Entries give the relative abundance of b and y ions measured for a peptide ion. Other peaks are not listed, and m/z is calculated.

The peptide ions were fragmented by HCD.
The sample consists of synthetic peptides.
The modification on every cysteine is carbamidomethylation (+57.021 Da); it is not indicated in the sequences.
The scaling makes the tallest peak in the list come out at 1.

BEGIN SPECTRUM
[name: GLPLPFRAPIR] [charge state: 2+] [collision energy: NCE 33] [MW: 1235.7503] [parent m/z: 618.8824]
         质荷比         相对强度           归属
    171.1128        0.058           b2
    175.1190        1.000           y1
    268.1656        0.382           b3
    288.2030        0.077           y2
    428.7612        0.275        y7^2+
    456.2929        0.093           y4
    533.8297        0.981        y9^2+
    781.4719        0.074           b7
    856.5152        0.237           y7
   1062.6459        0.326          b10
   1066.6520        0.047           y9
END SPECTRUM

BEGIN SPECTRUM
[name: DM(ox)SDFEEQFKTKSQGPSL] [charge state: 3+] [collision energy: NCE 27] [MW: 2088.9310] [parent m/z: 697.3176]
         质荷比         相对强度           归属
    132.1019        0.062           y1
    263.0696        0.395           b2
    316.1867        0.093           y3
    350.1017        0.049           b3
    373.2082        0.097           y4
    465.1286        0.040           b4
    473.2718        0.024        y9^2+
    501.2667        0.027           y5
    546.8060        0.027       y10^2+
    588.2988        0.049           y6
    610.8353        0.024       y11^2+
    675.3566        0.147       y12^2+
    716.3937        0.053           y7
    739.8779        0.157       y13^2+
    813.4121        0.303       y14^2+
    817.4414        0.140           y8
    870.9256        0.334       y15^2+
    914.4416        1.000       y16^2+
    945.5364        0.075           y9
   1092.6047        0.052          y10
END SPECTRUM

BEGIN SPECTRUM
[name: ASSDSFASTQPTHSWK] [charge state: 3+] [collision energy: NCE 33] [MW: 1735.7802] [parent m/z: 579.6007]
         质荷比         相对强度           归属
    147.1128        0.331           y1
    159.0764        0.394           b2
    333.1921        0.075           y2
    361.1354        0.058           b4
    378.1954        0.131        y6^2+
    420.2242        0.108           y3
    492.7485        0.063        y8^2+
    536.2645        0.141        y9^2+
    557.2831        0.140           y4
    571.7831        0.244       y10^2+
    595.2358        0.049           b6
    645.3173        0.128       y11^2+
    658.3307        0.098           y5
    688.8333        0.111       y12^2+
    746.3468        0.148       y13^2+
    755.3835        1.000           y6
    789.8628        0.126       y14^2+
    833.3788        0.075       y15^2+
    883.4421        0.056           y7
    984.4897        0.150           y8
   1071.5217        0.275           y9
   1142.5588        0.161          y10
END SPECTRUM

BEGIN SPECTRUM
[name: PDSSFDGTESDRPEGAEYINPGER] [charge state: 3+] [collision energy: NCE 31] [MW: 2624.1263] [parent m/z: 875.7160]
         质荷比         相对强度           归属
    175.1190        0.173           y1
    213.0870        0.660           b2
    300.1190        0.371           b3
    387.1510        0.128           b4
    458.2358        0.164           y4
    534.2195        0.048           b5
    572.2787        0.109           y5
    649.2464        0.214           b6
    666.3149        0.020       y12^2+
    685.3628        0.072           y6
    744.3655        0.419       y13^2+
    801.8790        0.047       y14^2+
    845.3950        0.286       y15^2+
    848.4261        0.116           y7
    909.9163        0.200       y16^2+
    960.4401        0.132       y17^2+
    977.4687        0.040           y8
    988.9509        1.000       y18^2+
   1046.4644        0.706       y19^2+
   1105.5272        0.113          y10
   1119.9985        0.392       y20^2+
   1163.5145        0.283       y21^2+
   1207.0305        0.674       y22^2+
   1264.5441        0.473       y23^2+
   1331.6227        0.101          y12
END SPECTRUM

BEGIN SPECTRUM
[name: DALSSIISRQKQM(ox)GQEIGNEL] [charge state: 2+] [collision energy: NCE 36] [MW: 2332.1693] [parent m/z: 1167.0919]
         质荷比         相对强度           归属
    132.1019        0.037           y1
    187.0713        0.958           b2
    300.1554        1.000           b3
    375.1874        0.047           y3
    387.1874        0.335           b4
    474.2195        0.104           b5
    545.2930        0.047           y5
    587.3035        0.177           b6
    664.3701        0.045       b12^2+
    943.5208        0.168           b9
   1071.5793        0.112          b10
END SPECTRUM

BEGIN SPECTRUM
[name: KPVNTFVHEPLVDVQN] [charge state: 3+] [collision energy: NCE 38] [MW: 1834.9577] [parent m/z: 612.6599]
         质荷比         相对强度           归属
    133.0608        1.000           y1
    226.1550        0.137           b2
    261.1194        0.122           y2
    325.2234        0.088           b3
    439.2664        0.037           b4
    462.2585        0.380        b8^2+
    526.7798        0.756        b9^2+
    540.3140        0.049           b5
    575.2986        0.795       y10^2+
    575.3062        0.795       b10^2+
    631.8482        0.688       b11^2+
    681.3824        0.174       b12^2+
    687.3824        0.094           b6
    738.8959        0.877       b13^2+
    786.4509        0.278           b7
    923.5098        0.227           b8
   1052.5524        0.609           b9
   1262.6892        0.020          b11
END SPECTRUM

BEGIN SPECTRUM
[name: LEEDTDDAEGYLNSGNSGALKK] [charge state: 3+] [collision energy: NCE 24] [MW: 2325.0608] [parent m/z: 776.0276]
         质荷比         相对强度           归属
    147.1128        0.119           y1
    243.1339        0.766           b2
    275.2078        0.106           y2
    372.1765        0.109           b3
    388.2918        0.063           y3
    487.2035        0.049           b4
    488.2645        0.064       y10^2+
    544.8066        0.153       y11^2+
    588.2512        0.040           b5
    603.3824        0.049           y6
    626.3383        0.120       y12^2+
    654.8489        0.386       y13^2+
    717.4254        0.027           y7
    719.3702        0.363       y14^2+
    754.8888        0.149       y15^2+
    774.4468        0.184           y8
    812.4023        0.134       y16^2+
    861.4789        0.257           y9
    869.9158        0.201       y17^2+
    920.4396        0.251       y18^2+
    975.5218        0.489          y10
    977.9531        0.320       y19^2+
   1042.4744        1.000       y20^2+
   1075.4062        0.044          b10
   1088.6058        0.328          y11
   1106.9956        0.215       y21^2+
   1251.6692        0.035          y12
   1308.6907        0.071          y13
END SPECTRUM

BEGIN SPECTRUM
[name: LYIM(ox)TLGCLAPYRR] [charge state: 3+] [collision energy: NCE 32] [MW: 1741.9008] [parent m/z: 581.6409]
         质荷比         相对强度           归属
    175.1190        0.104           y1
    277.1547        0.425           b2
    390.2387        0.020           b3
    468.2476        0.088        y7^2+
    496.7584        0.200        y8^2+
    537.2741        0.012           b4
    553.3004        0.192        y9^2+
    591.3362        0.046           y4
    603.8242        0.699       y10^2+
    677.3419        0.835       y11^2+
    733.8840        1.000       y12^2+
    815.4156        0.213       y13^2+
    992.5095        0.017           y8
END SPECTRUM

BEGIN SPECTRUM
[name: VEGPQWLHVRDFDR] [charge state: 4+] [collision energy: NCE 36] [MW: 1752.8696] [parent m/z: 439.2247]
         质荷比         相对强度           归属
    175.1190        0.870           y1
    229.1183        0.168           b2
    315.4948        0.024        y7^3+
    354.6748        0.048        y5^2+
    404.2090        0.185        y6^2+
    437.2143        0.446           y3
    472.7385        0.537        y7^2+
    490.2530        0.054       y11^3+
    529.2805        0.673        y8^2+
    552.2413        0.132           y4
    622.3202        1.000        y9^2+
    686.3495        0.525       y10^2+
    734.8759        0.125       y11^2+
    763.3866        0.028       y12^2+
    790.3862        0.168       b13^2+
    807.4108        0.098           y6
END SPECTRUM

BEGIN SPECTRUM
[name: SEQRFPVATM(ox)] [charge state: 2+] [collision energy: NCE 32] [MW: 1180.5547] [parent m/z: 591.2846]
         质荷比         相对强度           归属
    166.0532        1.000           y1
    217.0819        0.064           b2
    267.1009        0.787           y2
    324.6586        0.039        b5^2+
    338.1380        0.176           y3
    345.1405        0.014           b3
    373.1850        0.074        b6^2+
    422.7192        0.029        b7^2+
    437.2065        0.014           y4
    458.2378        0.027        b8^2+
    501.2416        0.260           b4
    508.7616        0.017        b9^2+
    534.2592        0.091           y5
    648.3100        0.243           b5
    681.3276        0.022           y6
    745.3628        0.041           b6
    837.4287        0.032           y7
    844.4312        0.525           b7
    915.4683        0.574           b8
    965.4873        0.053           y8
   1016.5160        0.188           b9
END SPECTRUM

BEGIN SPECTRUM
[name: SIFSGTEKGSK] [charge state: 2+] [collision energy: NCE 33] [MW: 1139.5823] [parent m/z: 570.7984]
         质荷比         相对强度           归属
    147.1128        0.106           y1
    201.1234        0.393           b2
    234.1448        0.020           y2
    291.1663        0.084           y3
    348.1918        0.074           b3
    353.6901        0.020        y7^2+
    397.2061        0.106        y8^2+
    419.2613        0.146           y4
    435.2238        0.012           b4
    470.7404        0.469        y9^2+
    527.2824        0.066       y10^2+
    548.3038        0.061           y5
    649.3515        0.080           y6
    706.3730        0.405           y7
    793.4050        0.762           y8
    940.4734        1.000           y9
    994.4840        0.025          b10
END SPECTRUM